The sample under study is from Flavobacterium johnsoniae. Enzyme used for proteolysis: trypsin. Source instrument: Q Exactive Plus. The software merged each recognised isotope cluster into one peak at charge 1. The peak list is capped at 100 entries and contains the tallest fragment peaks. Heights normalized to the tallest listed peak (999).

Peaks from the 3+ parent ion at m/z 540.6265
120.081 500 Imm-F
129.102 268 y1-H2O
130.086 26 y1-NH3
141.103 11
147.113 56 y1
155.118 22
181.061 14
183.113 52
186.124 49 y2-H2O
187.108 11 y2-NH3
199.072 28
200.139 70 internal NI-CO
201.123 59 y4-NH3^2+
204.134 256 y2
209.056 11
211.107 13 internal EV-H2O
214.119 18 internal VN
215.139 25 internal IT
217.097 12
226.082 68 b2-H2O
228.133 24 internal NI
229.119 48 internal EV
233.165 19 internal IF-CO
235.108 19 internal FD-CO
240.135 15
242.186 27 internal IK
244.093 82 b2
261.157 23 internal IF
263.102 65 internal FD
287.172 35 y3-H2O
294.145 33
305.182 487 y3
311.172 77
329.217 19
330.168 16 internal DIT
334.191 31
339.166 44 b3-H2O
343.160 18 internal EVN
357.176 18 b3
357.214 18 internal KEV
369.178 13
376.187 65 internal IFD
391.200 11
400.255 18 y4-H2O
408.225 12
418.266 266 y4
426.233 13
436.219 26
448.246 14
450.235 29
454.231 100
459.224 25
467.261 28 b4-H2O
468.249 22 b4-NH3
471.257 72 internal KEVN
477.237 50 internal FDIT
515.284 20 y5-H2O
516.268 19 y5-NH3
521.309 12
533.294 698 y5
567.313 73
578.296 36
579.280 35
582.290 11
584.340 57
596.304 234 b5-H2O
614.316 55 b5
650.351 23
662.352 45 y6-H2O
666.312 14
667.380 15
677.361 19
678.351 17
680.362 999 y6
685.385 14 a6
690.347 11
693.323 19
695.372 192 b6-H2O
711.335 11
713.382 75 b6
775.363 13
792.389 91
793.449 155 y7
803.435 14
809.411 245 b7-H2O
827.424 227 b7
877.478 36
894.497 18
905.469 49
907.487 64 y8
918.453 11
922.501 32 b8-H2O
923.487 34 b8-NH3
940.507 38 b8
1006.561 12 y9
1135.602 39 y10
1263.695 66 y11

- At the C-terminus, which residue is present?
  That is lysine (K).

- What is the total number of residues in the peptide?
  14 residues.

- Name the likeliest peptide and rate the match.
  ENIKEVNIFDITGK, 0.99

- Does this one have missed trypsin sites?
  Missed cleavages: 1; C-terminal to K4.

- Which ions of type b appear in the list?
  b2, b3, b5, b6, b7 and b8.